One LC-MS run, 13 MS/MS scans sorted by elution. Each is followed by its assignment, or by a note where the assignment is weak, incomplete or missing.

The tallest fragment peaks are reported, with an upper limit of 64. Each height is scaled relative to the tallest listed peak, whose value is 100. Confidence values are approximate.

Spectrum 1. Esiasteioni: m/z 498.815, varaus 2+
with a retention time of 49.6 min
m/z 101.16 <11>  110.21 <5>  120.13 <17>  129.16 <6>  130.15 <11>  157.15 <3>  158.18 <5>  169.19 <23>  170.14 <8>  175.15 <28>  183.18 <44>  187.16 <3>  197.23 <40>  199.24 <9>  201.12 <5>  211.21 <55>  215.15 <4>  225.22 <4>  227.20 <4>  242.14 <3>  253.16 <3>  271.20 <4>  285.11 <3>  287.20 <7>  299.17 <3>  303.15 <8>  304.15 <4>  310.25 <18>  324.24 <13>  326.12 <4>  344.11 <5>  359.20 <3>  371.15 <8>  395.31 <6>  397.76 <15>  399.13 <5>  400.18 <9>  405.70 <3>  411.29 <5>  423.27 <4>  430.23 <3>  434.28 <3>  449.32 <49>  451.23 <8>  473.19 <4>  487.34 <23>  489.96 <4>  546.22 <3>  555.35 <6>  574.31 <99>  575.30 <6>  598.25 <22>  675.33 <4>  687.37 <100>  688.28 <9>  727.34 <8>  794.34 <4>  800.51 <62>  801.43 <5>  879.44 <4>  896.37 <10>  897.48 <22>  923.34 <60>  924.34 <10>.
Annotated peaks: 175.15 (y1 +R); 359.20 (y3 +AI); 430.23 (y4 +A); 487.34 (y5 +G); 574.31 (y6 +S); 687.37 (y7 +I); 800.51 (y8 +L); 897.48 (y9 +P); 449.32 (y9++); 197.23 (b2 +VP); 310.25 (b3 +L); 423.27 (b4 +I); 157.15 (y1-H2O); 158.18 (y1-NH3); 271.20 (y2-NH3); 169.19 (a2); 395.31 (a4); 489.96 (parent-H2O++); 575.30 (y6 iso1); 688.28 (y7 iso1); 801.43 (y8 iso1)
Possible sequences:
  VPLISGAAIR	near certain
Calculated mass: 995.6128 Da
Cleavages seen: 8 of 9

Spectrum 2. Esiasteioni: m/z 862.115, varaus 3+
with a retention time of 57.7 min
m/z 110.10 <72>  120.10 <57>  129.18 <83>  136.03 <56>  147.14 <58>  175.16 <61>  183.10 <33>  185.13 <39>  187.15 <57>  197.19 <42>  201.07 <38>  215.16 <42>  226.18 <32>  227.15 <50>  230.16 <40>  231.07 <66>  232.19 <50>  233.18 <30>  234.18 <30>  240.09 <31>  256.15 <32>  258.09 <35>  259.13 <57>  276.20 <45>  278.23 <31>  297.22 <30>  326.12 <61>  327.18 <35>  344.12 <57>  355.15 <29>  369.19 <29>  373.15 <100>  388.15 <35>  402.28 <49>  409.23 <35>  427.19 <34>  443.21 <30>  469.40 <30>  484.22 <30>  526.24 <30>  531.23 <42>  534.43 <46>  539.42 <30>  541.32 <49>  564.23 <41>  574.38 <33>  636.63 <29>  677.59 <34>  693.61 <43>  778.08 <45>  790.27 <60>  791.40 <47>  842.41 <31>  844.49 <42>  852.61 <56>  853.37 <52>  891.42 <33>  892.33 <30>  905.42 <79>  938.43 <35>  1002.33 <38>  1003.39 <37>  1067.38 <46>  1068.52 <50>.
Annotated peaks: 147.14 (y1 +K); 276.20 (y2 +E); 373.15 (y3 +P); 541.32 (y5 +PA); 842.41 (y8 +AET); 1067.38 (y10 +PQ); 215.16 (b2 +IT); 344.12 (b3 +E); 355.15 (y3-H2O); 187.15 (a2 or y3++); 120.10 (Imm-F)
Possible sequences:
  ITELTEQKPEVTFPQAETPAPEK as its M+1 isotope	very likely
Calculated mass: 2582.3116 Da
Cleavages seen: 8 of 22

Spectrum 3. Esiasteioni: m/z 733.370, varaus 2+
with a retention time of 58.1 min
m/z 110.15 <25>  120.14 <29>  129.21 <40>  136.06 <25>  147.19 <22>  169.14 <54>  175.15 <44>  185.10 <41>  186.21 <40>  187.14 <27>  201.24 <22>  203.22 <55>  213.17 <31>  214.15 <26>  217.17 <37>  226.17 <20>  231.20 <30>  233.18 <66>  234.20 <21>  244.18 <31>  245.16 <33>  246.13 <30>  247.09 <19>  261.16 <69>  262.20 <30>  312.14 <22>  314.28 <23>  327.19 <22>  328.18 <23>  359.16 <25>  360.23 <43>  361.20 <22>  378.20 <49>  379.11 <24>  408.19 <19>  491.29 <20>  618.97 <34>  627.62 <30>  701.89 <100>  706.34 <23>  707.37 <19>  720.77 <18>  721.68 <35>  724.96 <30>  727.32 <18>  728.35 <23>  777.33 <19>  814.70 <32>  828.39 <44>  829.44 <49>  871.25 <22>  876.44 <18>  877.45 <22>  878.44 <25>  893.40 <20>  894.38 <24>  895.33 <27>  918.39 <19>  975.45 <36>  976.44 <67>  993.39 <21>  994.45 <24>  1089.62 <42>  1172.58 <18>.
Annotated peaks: 175.15 (y1 +R); 727.32 (y6); 828.39 (y7 +T); 975.45 (y8 +F); 231.20 (b2 +MV); 378.20 (b3 +M[Oxidation]); 491.29 (b4 +L); 213.17 (b2-H2O); 360.23 (b3-H2O); 203.22 (a2); 110.15 (Imm-H); 120.14 (Imm-F)
Possible sequences:
  MVM[Oxidation]LFTNSHTIR	toss-up
  M[Oxidation]VMLFTNSHTIR	toss-up
Too few site-determining ions to place the modification firmly.

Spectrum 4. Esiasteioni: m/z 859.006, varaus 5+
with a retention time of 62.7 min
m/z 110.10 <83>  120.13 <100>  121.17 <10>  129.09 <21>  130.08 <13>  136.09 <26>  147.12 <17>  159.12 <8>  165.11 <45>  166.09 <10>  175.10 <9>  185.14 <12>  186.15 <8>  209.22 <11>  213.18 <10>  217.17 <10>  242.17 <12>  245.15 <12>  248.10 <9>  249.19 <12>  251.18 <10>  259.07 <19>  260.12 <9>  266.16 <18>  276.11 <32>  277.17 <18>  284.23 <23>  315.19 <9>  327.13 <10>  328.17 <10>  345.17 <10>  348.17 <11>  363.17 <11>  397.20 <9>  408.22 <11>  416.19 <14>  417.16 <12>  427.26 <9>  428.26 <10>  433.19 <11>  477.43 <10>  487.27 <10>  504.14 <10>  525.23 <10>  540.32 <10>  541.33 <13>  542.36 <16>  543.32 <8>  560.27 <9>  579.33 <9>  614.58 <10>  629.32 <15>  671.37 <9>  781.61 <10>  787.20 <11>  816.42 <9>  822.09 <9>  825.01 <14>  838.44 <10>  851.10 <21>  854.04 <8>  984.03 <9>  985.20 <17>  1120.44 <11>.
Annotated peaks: 147.12 (y1 +K); 284.23 (y2 +H); 397.20 (y3 +L); 560.27 (y4 +Y); 816.42 (y6 +QQ); 477.43 (y7++ +H); 276.11 (b2 +FQ); 363.17 (b3 +S); 129.09 (y1-H2O); 266.16 (y2-H2O); 671.37 (y5-NH3); 259.07 (b2-NH3); 416.19 (b4-H2O); 248.10 (a2); 345.17 (b3-H2O or y5++); 110.10 (Imm-H); 120.13 (Imm-F); 136.09 (Imm-Y)
Possible sequences:
  FQSAM[Oxidation]TAAGDHRPITTEIAHATPFYYAEDEHQQYLHK	very likely
Calculated mass: 4289.9865 Da
Cleavages seen: 8 of 36

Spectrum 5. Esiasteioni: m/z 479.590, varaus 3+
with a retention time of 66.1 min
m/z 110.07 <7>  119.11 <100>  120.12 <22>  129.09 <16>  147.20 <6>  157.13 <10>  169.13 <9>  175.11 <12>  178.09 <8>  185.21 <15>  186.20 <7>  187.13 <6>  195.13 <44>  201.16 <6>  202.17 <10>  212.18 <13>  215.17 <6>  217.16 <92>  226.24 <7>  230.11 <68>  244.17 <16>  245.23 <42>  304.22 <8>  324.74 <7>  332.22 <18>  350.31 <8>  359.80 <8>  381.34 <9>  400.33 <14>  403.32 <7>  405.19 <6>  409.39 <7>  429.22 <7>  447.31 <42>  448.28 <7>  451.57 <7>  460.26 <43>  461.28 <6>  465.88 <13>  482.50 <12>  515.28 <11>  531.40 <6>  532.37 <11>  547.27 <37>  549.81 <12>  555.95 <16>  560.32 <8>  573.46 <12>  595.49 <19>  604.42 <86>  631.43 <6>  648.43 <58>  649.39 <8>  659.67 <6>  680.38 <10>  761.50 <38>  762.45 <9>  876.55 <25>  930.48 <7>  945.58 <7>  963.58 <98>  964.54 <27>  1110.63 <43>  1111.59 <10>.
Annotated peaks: 147.20 (y1 +K); 244.17 (y2 +P); 400.33 (y3 +R); 547.27 (y4 +F); 648.43 (y5 +T); 324.74 (y5++); 761.50 (y6 +L); 381.34 (y6++); 876.55 (y7 +D); 963.58 (y8 +S); 482.50 (y8++); 1110.63 (y9 +F); 555.95 (y9++); 604.42 (y10++ +P); 403.32 (y10+++); 230.11 (b2 +TQ); 129.09 (y1-H2O); 226.24 (y2-H2O); 631.43 (y5-NH3); 945.58 (y8-H2O); 595.49 (y10-H2O++); 212.18 (b2-H2O); 202.17 (a2); 120.12 (Imm-F); 649.39 (y5 iso1); 762.45 (y6 iso1); 964.54 (y8 iso1); 1111.59 (y9 iso1)
Possible sequences:
  TQPFSDLTFRPK	near certain
Calculated mass: 1435.7460 Da
Cleavages seen: 10 of 11

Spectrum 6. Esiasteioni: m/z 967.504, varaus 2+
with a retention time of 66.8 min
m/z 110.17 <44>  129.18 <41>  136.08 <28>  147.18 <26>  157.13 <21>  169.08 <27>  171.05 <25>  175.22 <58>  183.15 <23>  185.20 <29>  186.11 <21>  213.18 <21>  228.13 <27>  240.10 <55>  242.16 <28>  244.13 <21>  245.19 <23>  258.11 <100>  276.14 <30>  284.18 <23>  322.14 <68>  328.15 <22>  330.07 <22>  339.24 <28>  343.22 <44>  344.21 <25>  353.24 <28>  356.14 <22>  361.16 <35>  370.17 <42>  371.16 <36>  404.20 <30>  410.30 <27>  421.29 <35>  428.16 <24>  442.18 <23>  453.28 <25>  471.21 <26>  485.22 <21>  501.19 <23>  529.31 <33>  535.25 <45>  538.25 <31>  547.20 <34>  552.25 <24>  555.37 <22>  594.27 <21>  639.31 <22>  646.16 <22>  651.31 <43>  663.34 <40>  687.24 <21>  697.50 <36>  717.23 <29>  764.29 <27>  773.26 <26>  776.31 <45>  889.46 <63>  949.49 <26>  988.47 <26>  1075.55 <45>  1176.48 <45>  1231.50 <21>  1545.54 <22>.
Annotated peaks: 175.22 (y1 +R); 404.20 (y3 +TQ); 535.25 (y4 +M); 663.34 (y5 +Q); 776.31 (y6 +L); 889.46 (y7 +L); 988.47 (y8 +V); 1075.55 (y9 +S); 538.25 (y9++); 1176.48 (y10 +T); 276.14 (b3 +TSS); 157.13 (y1-H2O); 171.05 (b2-H2O); 258.11 (b3-H2O); 555.37 (b6-H2O); 361.16 (a4)
Possible sequences:
  TSSLPSGQTSVLLQMTQR	near certain
Calculated mass: 1932.9939 Da
Cleavages seen: 10 of 17

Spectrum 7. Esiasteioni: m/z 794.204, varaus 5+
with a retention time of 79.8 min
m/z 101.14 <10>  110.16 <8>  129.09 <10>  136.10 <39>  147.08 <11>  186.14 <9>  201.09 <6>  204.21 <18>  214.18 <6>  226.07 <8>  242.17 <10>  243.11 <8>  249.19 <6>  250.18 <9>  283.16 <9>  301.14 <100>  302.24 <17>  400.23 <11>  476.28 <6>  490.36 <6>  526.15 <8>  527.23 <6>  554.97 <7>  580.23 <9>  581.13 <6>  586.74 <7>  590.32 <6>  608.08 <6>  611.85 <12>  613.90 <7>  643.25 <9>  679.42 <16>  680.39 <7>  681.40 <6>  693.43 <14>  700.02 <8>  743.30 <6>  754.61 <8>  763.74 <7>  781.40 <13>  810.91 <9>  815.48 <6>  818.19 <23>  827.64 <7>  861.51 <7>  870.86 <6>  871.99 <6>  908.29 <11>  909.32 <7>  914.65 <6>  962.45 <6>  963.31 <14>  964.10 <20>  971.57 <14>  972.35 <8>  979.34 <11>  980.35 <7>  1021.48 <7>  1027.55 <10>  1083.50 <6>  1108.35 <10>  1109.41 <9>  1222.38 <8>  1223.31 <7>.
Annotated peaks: 147.08 (y1 +K); 204.21 (y2 +G); 301.14 (y3 +P); 400.23 (y4 +V); 754.61 (y15++); 810.91 (y16++ +I); 743.30 (y22+++); 580.23 (b5); 679.42 (b6 +V); 908.29 (b8 +ND); 979.34 (b9 +A); 490.36 (b9++); 1108.35 (b10 +E); 554.97 (b10++); 1222.38 (b11 +N); 611.85 (b11++); 693.43 (b12++ +Y); 186.14 (y2-H2O); 283.16 (y3-H2O); 962.45 (b9-NH3); 101.14 (a2); 129.09 (b2 or y1-H2O); 781.40 (y8-H2O or y23+++); 110.16 (Imm-H); 136.10 (Imm-Y); 680.39 (b6 iso1); 909.32 (b8 iso1); 980.35 (b9 iso1); 1109.41 (b10 iso1); 1223.31 (b11 iso1)
Possible sequences:
  AGQWHVNDAENYLQNADDPAHIALRPSAISLAQVPGK	near certain
Calculated mass: 3965.9773 Da
Cleavages seen: 14 of 36

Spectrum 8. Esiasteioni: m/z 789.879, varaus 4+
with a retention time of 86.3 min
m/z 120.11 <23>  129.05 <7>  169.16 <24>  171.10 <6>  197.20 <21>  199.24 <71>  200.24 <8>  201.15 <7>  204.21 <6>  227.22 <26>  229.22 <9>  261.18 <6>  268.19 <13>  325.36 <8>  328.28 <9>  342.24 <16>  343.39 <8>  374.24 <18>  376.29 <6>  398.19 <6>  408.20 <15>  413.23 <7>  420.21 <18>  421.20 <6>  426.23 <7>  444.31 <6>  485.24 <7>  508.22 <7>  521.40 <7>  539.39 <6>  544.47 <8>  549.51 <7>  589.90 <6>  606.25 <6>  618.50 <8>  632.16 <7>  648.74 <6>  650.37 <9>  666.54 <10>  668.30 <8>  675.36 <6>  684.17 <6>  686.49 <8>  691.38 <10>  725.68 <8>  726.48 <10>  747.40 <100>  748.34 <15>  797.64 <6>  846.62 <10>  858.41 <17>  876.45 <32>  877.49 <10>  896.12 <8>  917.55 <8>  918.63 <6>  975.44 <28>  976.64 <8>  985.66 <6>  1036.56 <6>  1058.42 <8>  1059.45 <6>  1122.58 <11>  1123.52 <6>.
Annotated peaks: 204.21 (y2 +GK); 420.21 (y4 +SE); 650.37 (y6 +TE); 747.40 (y7 +P); 374.24 (y7++); 876.45 (y8 +E); 975.44 (y9 +V); 1122.58 (y10 +M[Oxidation]); 618.50 (y11++ +L); 227.22 (b2 +LI); 342.24 (b3 +D); 917.55 (b8); 675.36 (b12++); 797.64 (b14++ +FP); 858.41 (y8-H2O); 691.38 (b6-H2O); 199.24 (a2); 120.11 (Imm-F); 421.20 (y4 iso1); 748.34 (y7 iso1); 877.49 (y8 iso1); 918.63 (b8 iso1); 976.64 (y9 iso1); 1123.52 (y10 iso1)
Possible sequences:
  LIDYGFHAPTM[Oxidation]SFPVAGTLM[Oxidation]VEPTESEGK	near certain
Calculated mass: 3155.4831 Da
Cleavages seen: 13 of 28

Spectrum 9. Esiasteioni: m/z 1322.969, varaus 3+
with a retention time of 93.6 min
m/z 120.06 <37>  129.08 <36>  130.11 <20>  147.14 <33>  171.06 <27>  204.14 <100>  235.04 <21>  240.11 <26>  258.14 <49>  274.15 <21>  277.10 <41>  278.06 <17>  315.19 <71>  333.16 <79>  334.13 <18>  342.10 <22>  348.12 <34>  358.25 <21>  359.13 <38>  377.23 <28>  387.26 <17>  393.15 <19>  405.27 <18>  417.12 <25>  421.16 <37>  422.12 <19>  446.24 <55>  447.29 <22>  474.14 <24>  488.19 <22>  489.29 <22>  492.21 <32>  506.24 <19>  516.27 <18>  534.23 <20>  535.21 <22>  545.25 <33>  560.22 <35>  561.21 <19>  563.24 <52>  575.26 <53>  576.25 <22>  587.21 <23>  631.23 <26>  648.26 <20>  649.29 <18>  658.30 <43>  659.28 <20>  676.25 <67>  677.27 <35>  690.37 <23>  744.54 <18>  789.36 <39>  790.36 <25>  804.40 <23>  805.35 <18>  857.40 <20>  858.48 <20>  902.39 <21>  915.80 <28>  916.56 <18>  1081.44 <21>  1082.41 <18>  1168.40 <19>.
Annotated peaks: 147.14 (y1 +K); 204.14 (y2 +G); 333.16 (y3 +E); 446.24 (y4 +I); 575.26 (y5 +E); 690.37 (y6 +D); 804.40 (y7 +N); 1081.44 (y10 +GGY); 1168.40 (y11 +S); 171.06 (b2 +IG); 258.14 (b3 +S); 405.27 (b4 +F); 534.23 (b5 +E); 676.25 (b7 +AA); 789.36 (b8 +L); 902.39 (b9 +L); 129.08 (y1-H2O); 315.19 (y3-H2O); 240.11 (b3-H2O); 387.26 (b4-H2O); 516.27 (b5-H2O); 658.30 (b7-H2O); 377.23 (a4); 506.24 (a5); 120.06 (Imm-F); 447.29 (y4 iso1); 576.25 (y5 iso1); 659.28 (b7-H2O iso1); 677.27 (b7 iso1); 790.36 (b8 iso1); 1082.41 (y10 iso1)
Possible sequences:
  IGSFEAALLAYVDRDHAPLM[Oxidation]QEINQSGGYNDEIEGK	very likely
Calculated mass: 3965.8742 Da
Cleavages seen: 16 of 35

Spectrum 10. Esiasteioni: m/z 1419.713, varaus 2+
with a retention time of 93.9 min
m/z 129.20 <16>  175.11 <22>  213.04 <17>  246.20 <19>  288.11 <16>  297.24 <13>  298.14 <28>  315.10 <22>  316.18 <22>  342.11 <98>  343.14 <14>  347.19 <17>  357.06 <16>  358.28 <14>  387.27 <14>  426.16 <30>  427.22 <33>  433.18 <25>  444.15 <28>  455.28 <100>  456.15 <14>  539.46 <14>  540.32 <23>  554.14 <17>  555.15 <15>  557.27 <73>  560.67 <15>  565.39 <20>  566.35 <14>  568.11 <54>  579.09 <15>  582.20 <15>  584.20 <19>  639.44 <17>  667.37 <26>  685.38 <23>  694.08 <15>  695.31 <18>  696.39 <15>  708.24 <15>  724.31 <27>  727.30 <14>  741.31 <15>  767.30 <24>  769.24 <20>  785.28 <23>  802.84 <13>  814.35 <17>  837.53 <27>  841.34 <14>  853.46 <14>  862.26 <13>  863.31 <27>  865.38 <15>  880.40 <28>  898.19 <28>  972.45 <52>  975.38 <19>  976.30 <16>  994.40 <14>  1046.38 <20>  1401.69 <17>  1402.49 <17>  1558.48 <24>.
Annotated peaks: 175.11 (y1 +R); 246.20 (y2 +A); 347.19 (y3 +T); 557.27 (y5 +PL); 685.38 (y6 +Q); 814.35 (y7 +E); 972.45 (y9 +GT); 316.18 (b2 +EW); 444.15 (b3 +Q); 785.28 (b6 +PDE); 540.32 (y5-NH3); 667.37 (y6-H2O); 298.14 (b2-H2O); 426.16 (b3-H2O); 427.22 (b3-NH3); 767.30 (b6-H2O); 880.40 (b7-H2O); 994.40 (b8-NH3); 288.11 (a2)
Possible sequences:
  EWQPDEIIVGLPLNM[Oxidation]DGTEQPLTAR	very likely
Calculated mass: 2837.3906 Da
Cleavages seen: 10 of 24

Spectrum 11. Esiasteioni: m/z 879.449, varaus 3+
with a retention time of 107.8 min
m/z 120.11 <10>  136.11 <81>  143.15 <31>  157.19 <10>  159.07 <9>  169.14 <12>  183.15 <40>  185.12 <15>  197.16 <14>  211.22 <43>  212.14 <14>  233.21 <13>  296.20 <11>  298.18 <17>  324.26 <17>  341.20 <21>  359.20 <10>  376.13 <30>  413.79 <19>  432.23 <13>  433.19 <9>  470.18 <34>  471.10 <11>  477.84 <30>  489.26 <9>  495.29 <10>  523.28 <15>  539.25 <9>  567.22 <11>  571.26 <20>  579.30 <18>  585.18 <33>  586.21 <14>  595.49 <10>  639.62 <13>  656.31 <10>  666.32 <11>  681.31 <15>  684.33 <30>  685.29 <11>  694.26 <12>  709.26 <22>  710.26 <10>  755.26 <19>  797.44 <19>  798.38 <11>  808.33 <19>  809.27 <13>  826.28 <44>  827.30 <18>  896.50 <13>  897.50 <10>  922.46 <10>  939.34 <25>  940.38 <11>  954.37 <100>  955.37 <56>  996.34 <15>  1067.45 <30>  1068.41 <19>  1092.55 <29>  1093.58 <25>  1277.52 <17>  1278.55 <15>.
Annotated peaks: 432.23 (y3 +WVK); 579.30 (y4 +F); 694.26 (y5 +D); 954.37 (y7 +PY); 477.84 (y7++); 1067.45 (y8 +L); 1277.52 (y10 +PI); 755.26 (b7); 996.34 (b10 +VAA); 143.15 (a2); 120.11 (Imm-F); 136.11 (Imm-Y); 159.07 (Imm-W); 955.37 (y7 iso1); 1068.41 (y8 iso1); 1278.55 (y10 iso1)
Possible sequences:
  GIPNEEDVAALYSPILPYDFWVK	very likely
Calculated mass: 2635.3210 Da
Cleavages seen: 8 of 22

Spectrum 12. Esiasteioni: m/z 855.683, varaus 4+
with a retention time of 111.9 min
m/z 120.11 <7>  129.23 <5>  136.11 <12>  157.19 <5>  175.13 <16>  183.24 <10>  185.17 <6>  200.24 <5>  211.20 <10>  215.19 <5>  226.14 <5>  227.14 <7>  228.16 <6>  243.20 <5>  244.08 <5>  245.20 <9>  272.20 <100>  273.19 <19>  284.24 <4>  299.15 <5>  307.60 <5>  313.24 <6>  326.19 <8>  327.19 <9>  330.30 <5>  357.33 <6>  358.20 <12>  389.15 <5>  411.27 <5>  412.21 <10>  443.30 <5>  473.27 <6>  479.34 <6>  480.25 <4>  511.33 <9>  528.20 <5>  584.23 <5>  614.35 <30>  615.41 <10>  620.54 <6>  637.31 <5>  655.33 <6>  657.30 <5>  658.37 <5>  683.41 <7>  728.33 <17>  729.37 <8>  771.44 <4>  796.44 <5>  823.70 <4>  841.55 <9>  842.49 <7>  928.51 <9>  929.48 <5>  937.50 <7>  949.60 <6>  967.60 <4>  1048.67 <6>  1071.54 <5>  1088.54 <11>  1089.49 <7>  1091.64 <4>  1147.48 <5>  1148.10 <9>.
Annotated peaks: 175.13 (y1 +R); 389.15 (y3 +VD); 614.35 (y5 +PQ); 728.33 (y6 +N); 841.55 (y7 +L); 928.51 (y8 +S); 1088.54 (y9 +C[Carbamidomethyl]); 655.33 (b6); 967.60 (b9 +PSQ); 157.19 (y1-H2O); 272.20 (y2-H2O); 1071.54 (y9-NH3); 327.19 (b4-H2O); 637.31 (b6-H2O); 120.11 (Imm-F); 136.11 (Imm-Y); 615.41 (y5 iso1); 729.37 (y6 iso1); 929.48 (y8 iso1); 1089.49 (y9 iso1)
Possible sequences:
  GTSVYFPSQVVPM[Oxidation]LPEVLSNGLC[Carbamidomethyl]SLNPQVDR	very likely
Calculated mass: 3418.6901 Da
Cleavages seen: 9 of 30

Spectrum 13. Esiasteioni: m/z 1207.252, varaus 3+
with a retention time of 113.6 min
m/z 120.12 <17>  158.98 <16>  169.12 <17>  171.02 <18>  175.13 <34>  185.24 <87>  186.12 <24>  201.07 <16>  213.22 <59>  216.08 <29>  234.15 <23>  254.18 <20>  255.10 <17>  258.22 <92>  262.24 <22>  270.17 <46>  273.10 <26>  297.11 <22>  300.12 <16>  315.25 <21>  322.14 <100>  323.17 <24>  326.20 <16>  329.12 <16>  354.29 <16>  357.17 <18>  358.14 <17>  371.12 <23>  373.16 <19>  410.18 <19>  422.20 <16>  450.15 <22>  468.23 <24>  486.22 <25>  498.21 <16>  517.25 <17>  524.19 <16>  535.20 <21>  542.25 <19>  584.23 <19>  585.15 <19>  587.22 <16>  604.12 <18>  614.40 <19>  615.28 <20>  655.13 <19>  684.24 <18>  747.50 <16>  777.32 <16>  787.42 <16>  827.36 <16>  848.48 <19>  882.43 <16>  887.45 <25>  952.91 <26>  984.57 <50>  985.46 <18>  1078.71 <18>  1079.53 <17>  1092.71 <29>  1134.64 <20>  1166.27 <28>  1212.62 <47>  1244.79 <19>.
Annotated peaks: 175.13 (y1 +R); 322.14 (y2 +M[Oxidation]); 777.32 (y6); 848.48 (y7 +A); 498.21 (y8++ +F); 984.57 (y17++); 1092.71 (y19++ +TD); 1166.27 (y20++ +F); 213.22 (b2 +VL); 270.17 (b3 +G); 371.12 (b4 +T); 747.50 (b7 +NFD); 827.36 (b16++); 468.23 (b5-NH3); 614.40 (b6-H2O); 615.28 (b6-NH3); 185.24 (a2); 120.12 (Imm-F)
Possible sequences:
  VLGTNFDGSQNGVFTDRPGVLSTDFFANLLDM[Oxidation]R	very likely
Calculated mass: 3618.7413 Da
Cleavages seen: 12 of 32

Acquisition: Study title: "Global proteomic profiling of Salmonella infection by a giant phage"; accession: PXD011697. The sample analysed here came from Salmonella phage SPN3US. Conditions of this sample: material: cells; medium: M9CA medium with glucose. The digest was prepared with trypsin. These spectra were measured on Orbitrap Fusion Lumos. The fragment scans are low resolution (about ±0.5 m/z).